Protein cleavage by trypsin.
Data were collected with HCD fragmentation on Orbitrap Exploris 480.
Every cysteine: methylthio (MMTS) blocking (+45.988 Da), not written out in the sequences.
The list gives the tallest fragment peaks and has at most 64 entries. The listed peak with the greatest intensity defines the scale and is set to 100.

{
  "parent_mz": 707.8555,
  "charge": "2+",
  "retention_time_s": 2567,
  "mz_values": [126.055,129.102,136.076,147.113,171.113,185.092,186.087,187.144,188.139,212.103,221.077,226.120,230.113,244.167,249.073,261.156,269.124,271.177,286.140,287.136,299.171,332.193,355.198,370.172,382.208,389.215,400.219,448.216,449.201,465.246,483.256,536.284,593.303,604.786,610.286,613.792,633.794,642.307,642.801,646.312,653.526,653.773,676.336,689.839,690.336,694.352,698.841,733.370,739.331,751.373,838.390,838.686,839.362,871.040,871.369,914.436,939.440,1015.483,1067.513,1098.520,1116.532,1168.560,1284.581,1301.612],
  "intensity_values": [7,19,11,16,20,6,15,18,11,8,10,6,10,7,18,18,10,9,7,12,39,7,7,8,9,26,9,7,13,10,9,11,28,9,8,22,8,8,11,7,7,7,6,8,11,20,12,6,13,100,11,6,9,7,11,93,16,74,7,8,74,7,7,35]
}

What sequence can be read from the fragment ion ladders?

The precursor is at m/z 707.8555, its charge is 2+, and its neutral mass is 1413.696 Da.

y ladder (C-terminus first), start = water + proton (19.018):
y1 147.113: +128.095 = K
y2 261.156: +114.043 = N
y3 332.193: +71.037 = A
y4 389.215: +57.022 = G
y5 536.284: +147.069 = F
y6 593.303: +57.019 = G
y7 694.352: +101.049 = T
y8 751.373: +57.021 = G
y9 914.436: +163.063 = Y
y10 1015.483: +101.047 = T
y11 1116.532: +101.049 = T
y13 1301.612: +185.080 = a gap, perhaps A + N, or G + Q
What remains between the final y ion and the whole peptide (MH+)? 113.09 = L/I

b series from the N-terminal end, starting value H+ (1.007):
b2 171.113: +170.106 = a gap, perhaps A + V, or G + L/I
b3 299.171: +128.058 = Q
b4 400.219: +101.048 = T

Joining the ladders at b 171.113 and y 1301.612: 57.01 = G

Assigned peptide IGQTTYGTGFGANK, theoretical mass 1413.689 Da. The masses do not tell L from I, so that choice is not read from the ladders.

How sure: very high, 99%
Assigned peaks:
y1	147.11
y2	261.16
y3	332.19
y4	389.22
y5	536.28
y6	593.30
y7	694.35
y8	751.37
y9	914.44
y10	1015.48
y11	1116.53
y13	1301.61
b2	171.11
b3	299.17
b4	400.22
y1-H2O	129.10
y7-H2O	676.34
y11-H2O	1098.52
y12-H2O++	613.79
y13-NH3	1284.58
y13-H2O++	642.31
y13-NH3++	642.80
b4-H2O	382.21
b5-H2O	483.26
a3	271.18
prec-H2O++	698.84
int. GQ	186.09
int. QT-H2O	212.10
int. QT	230.11
int. GQT-H2O	269.12
int. GQT	287.14
immonium Y	136.08